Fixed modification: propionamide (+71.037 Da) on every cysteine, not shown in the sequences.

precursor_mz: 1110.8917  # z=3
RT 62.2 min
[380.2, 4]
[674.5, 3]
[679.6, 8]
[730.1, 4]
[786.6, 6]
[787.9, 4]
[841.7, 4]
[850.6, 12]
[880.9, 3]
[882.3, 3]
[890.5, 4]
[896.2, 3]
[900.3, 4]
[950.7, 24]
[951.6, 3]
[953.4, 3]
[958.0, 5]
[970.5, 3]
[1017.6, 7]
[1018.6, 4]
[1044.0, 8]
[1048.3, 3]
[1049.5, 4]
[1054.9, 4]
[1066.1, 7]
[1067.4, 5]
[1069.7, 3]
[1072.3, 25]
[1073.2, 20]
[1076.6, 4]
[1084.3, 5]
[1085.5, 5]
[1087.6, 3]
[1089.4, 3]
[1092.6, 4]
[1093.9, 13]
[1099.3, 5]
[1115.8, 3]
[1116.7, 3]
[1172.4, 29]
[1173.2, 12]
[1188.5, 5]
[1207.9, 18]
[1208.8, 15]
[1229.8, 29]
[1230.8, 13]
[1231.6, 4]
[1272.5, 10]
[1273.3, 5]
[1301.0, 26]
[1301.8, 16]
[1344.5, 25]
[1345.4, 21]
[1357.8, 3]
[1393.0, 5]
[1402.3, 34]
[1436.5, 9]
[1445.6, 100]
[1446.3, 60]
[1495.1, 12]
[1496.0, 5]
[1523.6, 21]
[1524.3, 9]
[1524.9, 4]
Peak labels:
- y6, 674.5
- y9 +QSQ, 1017.6
- y11 +PD, 1229.8
- y12 +K, 1357.8
- y12^2, 679.6
- y13^2 +T, 730.1
- y14^2 +I, 786.6
- y15^2 +Q, 850.6
- y17^2 +TV, 950.7
- y19^2 +GW, 1072.3
- y20^2 +S, 1115.8
- y21^2 +L, 1172.4
- y22^2 +A, 1207.9
- y23^2 +E, 1272.5
- y24^2 +G, 1301.0
- y25^2 +S, 1344.5
- y27^2 +SD, 1445.6
- y28^2 +V, 1495.1
- y29^2 +G, 1523.6
- b13, 1188.5
- y27-H2O^2, 1436.5
- b11-H2O, 970.5
- y9 M+1, 1018.6
- y11 M+1, 1230.8
Shortlist:
1. NGNGVSDSGEALSGWTVQITKPDQSQVSVLTR (prob. 99%)
Formula: C140H228N42O52
Theoretical neutral mass: 3329.6488 Da
Intensity explained: 55%
Cleavages seen: 18 of 31
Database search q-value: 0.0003
Precursor neutral mass: 3329.653 Da
Stretches of unproven order: N1-N3, S6-D7, G14-W15, T16-V17, P22-D23, Q24-Q26, V27-R32

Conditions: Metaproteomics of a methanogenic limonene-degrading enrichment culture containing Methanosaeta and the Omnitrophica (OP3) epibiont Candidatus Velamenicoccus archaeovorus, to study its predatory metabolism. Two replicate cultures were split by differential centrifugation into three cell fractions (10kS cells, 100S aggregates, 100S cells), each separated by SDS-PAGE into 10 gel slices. The sample was digested using trypsin. The instrument was LTQ Orbitrap Velos, and the fragmentation method was CID. Fragment tolerance: 0.5 m/z.